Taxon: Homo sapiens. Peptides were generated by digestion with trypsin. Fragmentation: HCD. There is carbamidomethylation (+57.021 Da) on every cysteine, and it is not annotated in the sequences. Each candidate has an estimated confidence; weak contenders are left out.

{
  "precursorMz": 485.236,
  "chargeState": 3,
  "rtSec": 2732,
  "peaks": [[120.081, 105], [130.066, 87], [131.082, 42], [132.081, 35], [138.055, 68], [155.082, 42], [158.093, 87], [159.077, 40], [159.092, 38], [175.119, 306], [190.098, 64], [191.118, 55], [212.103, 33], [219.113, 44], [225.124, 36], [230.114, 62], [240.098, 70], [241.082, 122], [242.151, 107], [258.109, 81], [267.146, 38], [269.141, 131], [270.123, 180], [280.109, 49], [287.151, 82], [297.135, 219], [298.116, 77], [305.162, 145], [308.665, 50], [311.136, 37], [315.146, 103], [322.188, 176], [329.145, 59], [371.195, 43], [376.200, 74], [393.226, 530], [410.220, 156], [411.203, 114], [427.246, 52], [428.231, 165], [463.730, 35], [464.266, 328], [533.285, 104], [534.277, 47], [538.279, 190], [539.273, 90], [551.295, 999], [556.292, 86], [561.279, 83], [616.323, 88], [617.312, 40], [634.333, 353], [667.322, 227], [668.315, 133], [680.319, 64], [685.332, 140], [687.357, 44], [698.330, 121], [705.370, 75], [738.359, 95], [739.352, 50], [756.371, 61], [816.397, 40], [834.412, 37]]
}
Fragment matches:
* 175.119 = y1
* 322.188 = y2
* 393.226 = y3
* 464.266 = y4
* 551.295 = y5
* 698.330 = y6
* 315.146 = b2
* 428.231 = b3
* 556.292 = b4
* 685.332 = b5
* 756.371 = b6
* 158.093 = y1-NH3
* 305.162 = y2-NH3
* 376.200 = y3-NH3
* 533.285 = y5-H2O
* 267.146 = y5-H2O++
* 634.333 = y6-CH4SO
* 680.319 = y6-H2O
* 705.370 = y7-CH4SO
* 834.412 = y8-CH4SO
* 561.279 = y10-H2O++
* 297.135 = b2-H2O
* 410.220 = b3-H2O
* 411.203 = b3-NH3
* 538.279 = b4-H2O
* 667.322 = b5-H2O
* 738.359 = b6-H2O
* 287.151 = a2
* 131.082 = internal-SA-CO
* 159.077 = internal-SA
* 191.118 = internal-AF-CO
* 212.103 = internal-SAA-H2O
* 219.113 = internal-AF
* 230.114 = internal-SAA
* 240.098 = internal-QE-H2O
* 242.151 = internal-LQ
* 258.109 = internal-QE
* 311.136 = internal-QEA-H2O
* 329.145 = internal-QEA
* 371.195 = internal-LQE
* 120.081 = imm. F
* 159.092 = imm. W
Potential peptides:
1. QWLQEAM(+15.99)SAAFR, confident, 99%
Elemental formula: C64H96N18O19S
Share of listed intensity explained: 79%
Cleavages seen: 10 of 11
Protein's organism: Homo sapiens